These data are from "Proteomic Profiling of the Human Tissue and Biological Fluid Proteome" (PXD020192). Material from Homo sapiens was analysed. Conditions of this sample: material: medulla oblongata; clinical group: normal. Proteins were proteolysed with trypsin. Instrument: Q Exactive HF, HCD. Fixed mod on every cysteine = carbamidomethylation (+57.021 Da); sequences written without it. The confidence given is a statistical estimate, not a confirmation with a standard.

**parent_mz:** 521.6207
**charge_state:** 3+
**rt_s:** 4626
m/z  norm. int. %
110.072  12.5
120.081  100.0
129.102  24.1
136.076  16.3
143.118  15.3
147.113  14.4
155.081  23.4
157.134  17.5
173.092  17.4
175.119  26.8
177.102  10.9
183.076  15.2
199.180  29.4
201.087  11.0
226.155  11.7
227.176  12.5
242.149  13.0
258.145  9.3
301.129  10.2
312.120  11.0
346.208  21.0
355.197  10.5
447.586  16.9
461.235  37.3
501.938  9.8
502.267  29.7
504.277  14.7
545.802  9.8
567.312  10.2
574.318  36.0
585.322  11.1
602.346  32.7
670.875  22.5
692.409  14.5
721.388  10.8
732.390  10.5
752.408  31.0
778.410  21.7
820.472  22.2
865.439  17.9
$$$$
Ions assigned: y1 +K at 147.113, y3 +AQ at 346.208, y4 +D at 461.235, y5 +L at 574.318, y6 +F at 721.388, y7 +G at 778.410, y8 +S at 865.439, b2 +LL at 227.176, b5 +QTE at 585.322, y1-H2O at 129.102, y2-NH3 at 258.145, b5-H2O at 567.312, a2 at 199.180, int. LQ at 242.149, imm(F) at 120.081
Call: LLQTELSGFLDAQK
Match confidence: 0.99
Modifications: none | Monoisotopic mass: 1561.8352 Da | Matched intensity: 47% | Bonds covered: 9 of 13 | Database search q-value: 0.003 | From protein: Protein S100-A1 (S100A1, P23297) | Species: Homo sapiens | Residues whose order the peaks leave open: Q3-E5, A12-Q13